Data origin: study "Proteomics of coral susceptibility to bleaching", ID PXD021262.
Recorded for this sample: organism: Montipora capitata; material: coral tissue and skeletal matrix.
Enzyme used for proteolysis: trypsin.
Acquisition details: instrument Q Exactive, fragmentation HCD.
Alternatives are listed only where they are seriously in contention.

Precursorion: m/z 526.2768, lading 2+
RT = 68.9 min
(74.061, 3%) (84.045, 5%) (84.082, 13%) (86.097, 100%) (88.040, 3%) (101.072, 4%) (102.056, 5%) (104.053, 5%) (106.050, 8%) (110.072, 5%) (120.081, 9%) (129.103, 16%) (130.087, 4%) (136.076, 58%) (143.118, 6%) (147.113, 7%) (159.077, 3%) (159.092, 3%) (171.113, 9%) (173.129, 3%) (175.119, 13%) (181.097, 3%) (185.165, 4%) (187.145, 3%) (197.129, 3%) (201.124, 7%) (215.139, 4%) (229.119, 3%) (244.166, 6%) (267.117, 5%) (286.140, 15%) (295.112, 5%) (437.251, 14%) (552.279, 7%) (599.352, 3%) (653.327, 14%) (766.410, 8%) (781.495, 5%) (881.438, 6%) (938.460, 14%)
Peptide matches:
#1 LGDLTDYVR (99%)
Calculated monoisotopic mass: 1050.5346 Da
Error: +4.2 ppm
Residues whose order the peaks leave open: Y7-V8
Fragment ions:
(74.061, 3%) [Imm-T] (84.045, 5%) [?] (84.082, 13%) [?] (86.097, 100%) [Imm-L/I] (88.040, 3%) [Imm-D] (101.072, 4%) [?] (102.056, 5%) [?] (104.053, 5%) [?] (106.050, 8%) [?] (110.072, 5%) [?] (120.081, 9%) [?] (129.103, 16%) [?] (130.087, 4%) [?] (136.076, 58%) [Imm-Y] (143.118, 6%) [a2] (147.113, 7%) [?] (159.077, 3%) [?] (159.092, 3%) [?] (171.113, 9%) [b2] (173.129, 3%) [?] (175.119, 13%) [y1] (181.097, 3%) [?] (185.165, 4%) [?] (187.145, 3%) [int. LT-28] (197.129, 3%) [int. LT-18] (201.124, 7%) [int. DL-28] (215.139, 4%) [int. LT] (229.119, 3%) [int. DL] (244.166, 6%) [?] (267.117, 5%) [?] (286.140, 15%) [b3] (295.112, 5%) [?] (437.251, 14%) [y3] (552.279, 7%) [y4] (599.352, 3%) [?] (653.327, 14%) [y5] (766.410, 8%) [y6] (781.495, 5%) [?] (881.438, 6%) [y7] (938.460, 14%) [y8]